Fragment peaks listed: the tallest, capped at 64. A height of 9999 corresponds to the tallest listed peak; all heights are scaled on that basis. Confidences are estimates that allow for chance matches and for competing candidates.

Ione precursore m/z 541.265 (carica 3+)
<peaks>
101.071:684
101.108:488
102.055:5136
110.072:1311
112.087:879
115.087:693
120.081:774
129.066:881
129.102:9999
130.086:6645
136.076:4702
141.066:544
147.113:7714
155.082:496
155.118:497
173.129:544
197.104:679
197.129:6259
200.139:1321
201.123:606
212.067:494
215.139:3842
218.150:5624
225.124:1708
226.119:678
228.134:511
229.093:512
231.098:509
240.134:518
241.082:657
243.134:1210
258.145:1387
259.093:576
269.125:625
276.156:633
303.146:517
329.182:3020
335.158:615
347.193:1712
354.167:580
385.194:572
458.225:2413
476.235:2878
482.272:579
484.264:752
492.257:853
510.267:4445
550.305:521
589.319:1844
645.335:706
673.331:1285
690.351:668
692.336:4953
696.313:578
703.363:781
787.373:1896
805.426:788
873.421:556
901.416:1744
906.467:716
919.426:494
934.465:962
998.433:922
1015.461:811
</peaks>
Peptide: ELERYNNNLEEAK
Confidence: 0.99
Explained intensity: 70%
Cleavages seen: 7 of 12
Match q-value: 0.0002
Protein match: ATP-dependent translocase ABCB1 (Abcb1a, P21447)
Organism: Mus musculus
Precursor neutral mass: 1620.773 Da
Stretches of unproven order: E1-L2, E3-N7
Peak identities: 147.113 -> y1 | 218.150 -> y2 | 347.193 -> y3 | 476.235 -> y4 | 589.319 -> y5 | 703.363 -> y6 | 243.134 -> b2 | 919.426 -> b7 | 129.102 -> y1-18 | 130.086 -> y1-17 | 200.139 -> y2-18 | 201.123 -> y2-17 | 329.182 -> y3-18 | 458.225 -> y4-18 | 225.124 -> b2-18 | 354.167 -> b3-18 | 510.267 -> b4-18 | 673.331 -> b5-18 | 787.373 -> b6-18 | 901.416 -> b7-18 | 1015.461 -> b8-18 | 102.055 -> a1 | 215.139 -> a2 | 228.134 -> internal NL | 229.093 -> internal NN | 231.098 -> internal EE-28 | 241.082 -> internal EE-18 | 259.093 -> internal EE | 101.108 -> imm(K) | 112.087 -> imm(R-17) | 136.076 -> imm(Y)

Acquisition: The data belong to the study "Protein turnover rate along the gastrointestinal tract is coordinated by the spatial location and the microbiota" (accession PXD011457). Organism of origin: Mus musculus. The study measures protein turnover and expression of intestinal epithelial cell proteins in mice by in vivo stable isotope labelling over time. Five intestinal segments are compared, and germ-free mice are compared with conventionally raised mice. The sample: fraction: SAX fraction pH 11. Peptides were generated by digestion with trypsin. The peptide ions were fragmented by HCD.